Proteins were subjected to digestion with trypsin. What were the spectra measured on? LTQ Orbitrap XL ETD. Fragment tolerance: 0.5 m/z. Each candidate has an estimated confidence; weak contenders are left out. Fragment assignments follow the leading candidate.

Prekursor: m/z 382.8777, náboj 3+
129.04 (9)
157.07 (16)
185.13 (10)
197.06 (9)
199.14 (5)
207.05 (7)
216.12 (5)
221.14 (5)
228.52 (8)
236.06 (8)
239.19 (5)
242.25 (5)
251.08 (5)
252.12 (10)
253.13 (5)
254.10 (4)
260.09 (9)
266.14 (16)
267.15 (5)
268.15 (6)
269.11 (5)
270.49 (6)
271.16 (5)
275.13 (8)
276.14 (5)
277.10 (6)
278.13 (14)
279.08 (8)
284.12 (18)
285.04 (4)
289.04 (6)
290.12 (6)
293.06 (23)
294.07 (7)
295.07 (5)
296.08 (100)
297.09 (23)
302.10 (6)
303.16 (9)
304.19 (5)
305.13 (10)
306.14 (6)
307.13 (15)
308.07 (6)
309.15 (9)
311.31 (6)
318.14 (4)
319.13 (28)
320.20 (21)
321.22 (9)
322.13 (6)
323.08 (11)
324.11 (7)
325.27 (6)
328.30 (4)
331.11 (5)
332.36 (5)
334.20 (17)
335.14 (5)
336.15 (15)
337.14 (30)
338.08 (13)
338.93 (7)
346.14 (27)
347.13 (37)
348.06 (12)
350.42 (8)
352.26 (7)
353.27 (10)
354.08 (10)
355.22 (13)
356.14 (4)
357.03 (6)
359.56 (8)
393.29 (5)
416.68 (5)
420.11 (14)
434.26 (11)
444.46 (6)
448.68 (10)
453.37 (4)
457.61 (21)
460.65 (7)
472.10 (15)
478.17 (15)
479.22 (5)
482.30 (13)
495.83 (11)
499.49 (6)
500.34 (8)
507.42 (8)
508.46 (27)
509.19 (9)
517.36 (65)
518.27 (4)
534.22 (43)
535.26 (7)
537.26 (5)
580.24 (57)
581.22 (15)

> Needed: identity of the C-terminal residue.
K (lysine).

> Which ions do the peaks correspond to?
[(260.09, "y2"), (420.11, "y3"), (534.22, "y4"), (517.36, "y8 2+"), (307.13, "b5 2+"), (353.27, "b3-H2O"), (535.26, "y4 13C")]

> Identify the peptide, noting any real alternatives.
1) LKELENC(+57.02)LK - 0.95